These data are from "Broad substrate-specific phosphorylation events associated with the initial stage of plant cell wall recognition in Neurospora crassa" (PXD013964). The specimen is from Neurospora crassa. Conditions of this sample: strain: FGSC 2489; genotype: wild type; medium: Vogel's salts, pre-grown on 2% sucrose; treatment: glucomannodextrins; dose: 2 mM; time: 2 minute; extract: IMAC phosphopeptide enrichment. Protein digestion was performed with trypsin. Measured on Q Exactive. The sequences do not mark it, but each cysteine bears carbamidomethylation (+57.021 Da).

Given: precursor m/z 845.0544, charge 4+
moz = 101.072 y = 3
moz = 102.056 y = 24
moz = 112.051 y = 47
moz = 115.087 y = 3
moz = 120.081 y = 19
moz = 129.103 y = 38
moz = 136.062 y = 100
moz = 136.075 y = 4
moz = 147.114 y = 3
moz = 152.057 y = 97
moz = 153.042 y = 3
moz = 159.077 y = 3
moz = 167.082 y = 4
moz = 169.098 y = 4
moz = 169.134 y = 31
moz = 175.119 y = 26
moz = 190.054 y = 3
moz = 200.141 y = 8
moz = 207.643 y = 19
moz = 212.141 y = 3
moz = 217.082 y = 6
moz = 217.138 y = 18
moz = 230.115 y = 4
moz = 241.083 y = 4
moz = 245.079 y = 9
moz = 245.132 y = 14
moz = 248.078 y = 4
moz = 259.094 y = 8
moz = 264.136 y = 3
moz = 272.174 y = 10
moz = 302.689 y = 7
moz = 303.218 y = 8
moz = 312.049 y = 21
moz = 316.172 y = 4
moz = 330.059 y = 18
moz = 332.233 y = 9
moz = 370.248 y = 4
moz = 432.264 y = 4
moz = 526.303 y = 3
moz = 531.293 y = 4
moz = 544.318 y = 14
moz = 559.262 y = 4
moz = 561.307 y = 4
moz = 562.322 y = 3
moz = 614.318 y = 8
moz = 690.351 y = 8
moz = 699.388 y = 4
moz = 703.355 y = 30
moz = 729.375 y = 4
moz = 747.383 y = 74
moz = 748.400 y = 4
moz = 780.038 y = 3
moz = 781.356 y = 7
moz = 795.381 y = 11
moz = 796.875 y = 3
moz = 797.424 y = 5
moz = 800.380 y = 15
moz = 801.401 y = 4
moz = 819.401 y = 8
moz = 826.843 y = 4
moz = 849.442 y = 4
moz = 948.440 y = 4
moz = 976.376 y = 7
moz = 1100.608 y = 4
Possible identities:
  AAKVEDADEEGDDS(+79.97)DFS(+79.97)DDEEEEEEEKR	90%
Chemical formula: C127H191N33O71P2; Calculated mass: 3376.1825 Da; Error: +1.8 ppm; Protein match: Chaperone dnaK (NCU00692, Q7SHW2); Observed mass: 3376.188 Da; Stretches of unproven order: A1-V4, E5-D6, A7-D8, E9-E21
Peak identities:
| m/z | ion |
|---|---|
| 102.056 | imm(E) |
| 115.087 | a2 |
| 120.081 | imm(F) |
| 175.119 | y1 |
| 303.218 | y2 |
| 370.248 | b4 |
| 432.264 | y3 |
| 561.307 | y4 |
| 614.318 | b6 |
| 690.351 | y5 |
| 800.380 | b8 |
| 819.401 | y6 |
| 826.843 | y13-H3PO4++ |
| 948.440 | y7 |